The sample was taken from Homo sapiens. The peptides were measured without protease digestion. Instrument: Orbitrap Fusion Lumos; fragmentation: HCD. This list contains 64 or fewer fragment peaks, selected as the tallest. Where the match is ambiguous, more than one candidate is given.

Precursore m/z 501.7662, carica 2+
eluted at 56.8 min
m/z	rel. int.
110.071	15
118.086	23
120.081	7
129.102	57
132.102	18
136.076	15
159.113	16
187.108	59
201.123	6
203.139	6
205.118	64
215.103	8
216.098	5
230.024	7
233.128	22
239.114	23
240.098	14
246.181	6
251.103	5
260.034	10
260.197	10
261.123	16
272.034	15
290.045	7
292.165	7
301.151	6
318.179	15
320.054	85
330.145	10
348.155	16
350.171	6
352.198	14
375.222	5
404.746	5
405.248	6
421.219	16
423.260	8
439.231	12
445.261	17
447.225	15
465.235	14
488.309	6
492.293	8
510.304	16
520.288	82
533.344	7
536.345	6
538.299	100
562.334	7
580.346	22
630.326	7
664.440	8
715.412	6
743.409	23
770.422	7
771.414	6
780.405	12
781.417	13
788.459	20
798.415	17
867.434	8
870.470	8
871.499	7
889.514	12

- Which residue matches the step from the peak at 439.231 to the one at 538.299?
  gap=99.068; residue=valine (V); residue mass=99.068

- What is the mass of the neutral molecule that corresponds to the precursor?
  That works out to 1001.518 Da: (m/z − 1.00728) × 2.

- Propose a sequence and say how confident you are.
  HTISVPYSV, confident, 99%

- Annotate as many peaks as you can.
  118.086 y1 +V, 205.118 y2 +S, 465.235 y4 +PY, 239.114 b2 +HT, 352.198 b3 +I, 439.231 b4 +S, 538.299 b5 +V, 318.179 b6++ +P, 798.415 b7 +Y, 187.108 y2-H2O, 350.171 y3-H2O, 447.225 y4-H2O, 421.219 b4-H2O, 520.288 b5-H2O, 780.405 b7-H2O, 867.434 b8-H2O, 510.304 a5, 770.422 a7, 201.123 int(IS), 233.128 int(PY-CO), 251.103 int(YS), 261.123 int(PY), 330.145 int(PYS-H2O), 348.155 int(PYS), 110.071 H immonium, 136.076 Y immonium

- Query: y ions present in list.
  y1, y2 and y4.

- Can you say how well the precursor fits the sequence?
  -0.3 ppm, based on a calculated m/z of 501.7664.